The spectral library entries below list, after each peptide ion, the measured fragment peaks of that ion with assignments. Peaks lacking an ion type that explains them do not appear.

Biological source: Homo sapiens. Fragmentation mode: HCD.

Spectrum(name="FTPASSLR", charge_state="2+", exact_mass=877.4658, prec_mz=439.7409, peaks=[(120.0812, 23, "imm. F"), (141.1025, 14, "int(PA-CO)"), (158.0932, 3, "y1-NH3"), (169.0974, 11, "int(PA)"), (175.1193, 9, "y1"), (221.1288, 34, "a2"), (249.1236, 10, "b2"), (256.1295, 2, "int(PAS)"), (271.1768, 2, "y2-NH3"), (306.6771, 6, "y6-H2O++"), (315.6825, 60, "y6++"), (358.2083, 2, "y3-NH3"), (375.2350, 4, "y3"), (430.7353, 2, "prec-H2O++"), (445.2412, 2, "y4-NH3"), (462.2679, 41, "y4"), (515.2944, 3, "y5-H2O"), (533.3052, 51, "y5"), (613.3325, 4, "y6-NH3"), (630.3577, 100, "y6"), (731.4028, 2, "y7")])
Match probability: 0.99

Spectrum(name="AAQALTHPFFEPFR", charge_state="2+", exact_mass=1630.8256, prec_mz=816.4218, peaks=[(110.0716, 6, "imm. H"), (115.0872, 1, "a2"), (143.0818, 5, "b2"), (175.1192, 6, "y1"), (200.1031, 8, "int(AQ)"), (217.1324, 4, "int(PF-CO)"), (235.1189, 2, "int(HP)"), (239.1133, 5, "int(TH)"), (245.1283, 3, "int(PF)"), (271.1405, 29, "b3"), (305.1589, 1, "y2-NH3"), (313.1876, 1, "int(QAL)"), (314.1818, 3, "a4"), (342.1777, 25, "b4"), (384.2243, 2, "int(AQAL)"), (402.2139, 6, "y3-NH3"), (419.2404, 26, "y3"), (423.2354, 2, "int(ALTH)"), (427.2657, 4, "a5"), (455.2605, 7, "b5"), (470.2399, 3, "y7++"), (529.7641, 5, "y8-H2O++"), (538.2992, 7, "b6-H2O"), (538.7709, 6, "y8++"), (548.2879, 5, "y4"), (556.3091, 7, "b6"), (645.8387, 1, "y10++"), (665.3745, 9, "a7"), (675.3572, 12, "b7-H2O"), (681.3575, 5, "y11++"), (693.3672, 12, "b7"), (695.3535, 6, "y5"), (736.3843, 1, "y12-H2O++"), (736.8730, 5, "y12-NH3++"), (745.3832, 3, "y12++"), (745.8828, 4, "y12++ iso1"), (780.9048, 3, "y13++"), (807.4141, 3, "prec-H2O++"), (807.9119, 7, "prec-NH3++"), (842.4181, 6, "y6"), (922.4438, 3, "y7-NH3"), (939.4741, 100, "y7"), (1076.5323, 33, "y8"), (1084.5530, 2, "b10"), (1177.5802, 38, "y9"), (1213.5981, 7, "b11"), (1290.6678, 14, "y10"), (1361.7032, 13, "y11")])
Match probability: 0.99

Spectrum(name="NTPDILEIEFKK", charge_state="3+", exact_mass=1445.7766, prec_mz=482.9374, peaks=[(120.0820, 8, "imm. F"), (129.1035, 70, "y1-H2O"), (130.0875, 11, "y1-NH3"), (147.1141, 19, "y1"), (185.0937, 22, "int(PD-CO)"), (188.1047, 75, "a2"), (201.1252, 13, "int(DI-CO)"), (213.0889, 100, "int(PD)"), (215.1409, 13, "int(LE-CO)"), (216.0998, 38, "b2"), (229.1201, 8, "int(DI)"), (243.1360, 25, "int(LE)"), (257.1995, 6, "y2-H2O"), (275.2103, 24, "y2"), (276.1731, 33, "int(FK)"), (326.1739, 56, "int(PDI)"), (332.7078, 14, "y5++"), (354.1685, 6, "int(EIE-H2O)"), (356.2209, 7, "int(ILE)"), (372.1795, 9, "int(EIE)"), (388.2248, 11, "y6-H2O++"), (390.2056, 6, "int(IEF)"), (405.2151, 7, "int(EFK)"), (410.1687, 7, "b4-H2O"), (411.2430, 7, "y10+++"), (422.2800, 48, "y3"), (439.2593, 12, "int(PDIL)"), (453.7723, 11, "y7++"), (471.2506, 6, "int(DILE)"), (485.2650, 7, "int(LEIE)"), (510.3158, 8, "y8++"), (523.2554, 31, "b5-H2O"), (524.2440, 19, "b5-NH3"), (533.3134, 19, "y4-H2O"), (551.3242, 51, "y4"), (567.8290, 12, "y9++"), (568.3044, 20, "int(PDILE)"), (616.3557, 44, "y10++"), (636.3415, 16, "b6-H2O"), (637.3298, 13, "b6-NH3"), (664.4088, 52, "y5"), (765.3843, 12, "b7-H2O"), (766.3739, 10, "b7-NH3"), (775.4420, 17, "y6-H2O"), (793.4521, 61, "y6"), (906.5377, 51, "y7"), (1019.6223, 23, "y8"), (1134.6515, 22, "y9")])
Match probability: 0.99